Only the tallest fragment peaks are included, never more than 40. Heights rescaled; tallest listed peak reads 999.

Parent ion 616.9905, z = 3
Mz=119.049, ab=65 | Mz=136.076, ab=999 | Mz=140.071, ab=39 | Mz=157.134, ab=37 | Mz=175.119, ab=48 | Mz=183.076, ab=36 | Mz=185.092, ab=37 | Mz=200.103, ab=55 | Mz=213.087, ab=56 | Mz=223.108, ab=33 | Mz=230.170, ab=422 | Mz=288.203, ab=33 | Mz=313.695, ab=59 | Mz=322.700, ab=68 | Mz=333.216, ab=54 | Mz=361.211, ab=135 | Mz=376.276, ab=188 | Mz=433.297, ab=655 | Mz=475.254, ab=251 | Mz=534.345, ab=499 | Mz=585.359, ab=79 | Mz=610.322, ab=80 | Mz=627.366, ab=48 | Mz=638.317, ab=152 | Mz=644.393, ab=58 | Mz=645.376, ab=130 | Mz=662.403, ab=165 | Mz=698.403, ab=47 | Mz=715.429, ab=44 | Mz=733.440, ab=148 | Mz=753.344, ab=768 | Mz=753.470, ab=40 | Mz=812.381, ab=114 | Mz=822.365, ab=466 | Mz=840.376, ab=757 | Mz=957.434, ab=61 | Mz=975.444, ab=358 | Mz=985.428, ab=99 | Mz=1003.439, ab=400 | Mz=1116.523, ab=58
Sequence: (+229.16)-MNYDSYLAQTGK(+229.16) [confident, 99%]
Modified residues: a TMT 6/10/11-plex tag on the N-terminus and a TMT 6/10/11-plex tag on K12
Monoisotopic mass: 1847.9493 Da
Share of listed intensity explained: 91%
Bonds covered: 11 of 11
Protein: Prominin-1 (PROM1, O43490)
Position in protein: 629-640
Organism: Homo sapiens
Residues the ladder does not order: none
Fragment annotation:
  136.076 immonium Y
  200.103 int(AQ)
  230.170 tag ion
  322.700 y4-H2O^2
  333.216 a1
  361.211 b1
  376.276 y1
  433.297 y2
  475.254 b2
  534.345 y3
  610.322 a3
  638.317 b3
  644.393 y4-H2O
  645.376 y4-NH3
  662.403 y4
  715.429 y5-H2O
  733.440 y5
  753.344 b4
  812.381 a5
  822.365 b5-H2O
  840.376 b5
  975.444 a6
  985.428 b6-H2O
  1003.439 b6
  1116.523 b7

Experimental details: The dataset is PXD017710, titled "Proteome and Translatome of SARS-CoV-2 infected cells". Origin (species): Homo sapiens. Experimental condition: run type: fraction series; material: cells; fraction: 5. The digest was prepared with trypsin. Fragmentation was carried out by HCD, with Q Exactive HF as the instrument.